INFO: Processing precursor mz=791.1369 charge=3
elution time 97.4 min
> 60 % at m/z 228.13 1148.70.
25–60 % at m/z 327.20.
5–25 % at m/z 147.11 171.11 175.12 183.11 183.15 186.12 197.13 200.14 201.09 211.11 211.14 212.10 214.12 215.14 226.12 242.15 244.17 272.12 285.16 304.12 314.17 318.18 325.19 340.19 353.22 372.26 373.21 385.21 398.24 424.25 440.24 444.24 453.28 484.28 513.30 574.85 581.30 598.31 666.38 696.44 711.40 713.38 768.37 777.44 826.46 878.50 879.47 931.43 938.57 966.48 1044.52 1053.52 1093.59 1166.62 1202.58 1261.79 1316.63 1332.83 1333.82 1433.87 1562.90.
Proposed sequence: LNVAAELVQTALPLELPQVKPK
Assignment confidence: 99%
Mods: none
Elemental formula: C109H187N27O31
Theoretical neutral mass: 2370.3886 Da
Precursor mass error: +0.1 ppm
Intensity explained: 65%
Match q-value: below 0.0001
From protein: Apoptosis and caspase activation inhibitor (AVEN, A0A3Q1NA18)
Neutral mass: 2370.389 Da
Ions assigned:
y1	147.11
VA internal	171.11
LP-CO internal	183.15
NV-CO internal	186.12
a2	200.14
AE internal	201.09
b2-NH3	211.11
LP internal	211.14
NV internal	214.12
PQ internal	226.12
b2	228.13
VAA internal	242.15
y2	244.17
AAE internal	272.12
NVA internal	285.16
AEL internal	314.17
PQV internal	325.19
b3	327.20
PLE internal	340.19
y3	372.26
AAEL internal	385.21
b4	398.24
PQVK internal	453.28
y10++	574.85
b6-NH3	581.30
y6	696.44
b7	711.40
y8	938.57
b11-NH3	1093.59
y10	1148.70
y11	1261.79
y12	1332.83
y13	1433.87
Probably co-isolated: FGLALAVAGGVVNSALYNVDAGHR, 3+, precursor 791.09. Ions: y1 175.12, b3 318.18, y4 440.24, y7 768.37, y9 1044.52

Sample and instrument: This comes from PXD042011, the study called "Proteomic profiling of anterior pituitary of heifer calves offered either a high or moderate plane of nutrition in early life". Sample organism: Bos taurus. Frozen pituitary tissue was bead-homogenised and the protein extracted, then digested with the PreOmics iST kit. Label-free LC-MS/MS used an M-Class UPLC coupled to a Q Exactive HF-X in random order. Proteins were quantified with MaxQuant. The sample: material: anterior pituitary; time: 21 weeks of age. Protease used: trypsin. Frag. method: HCD.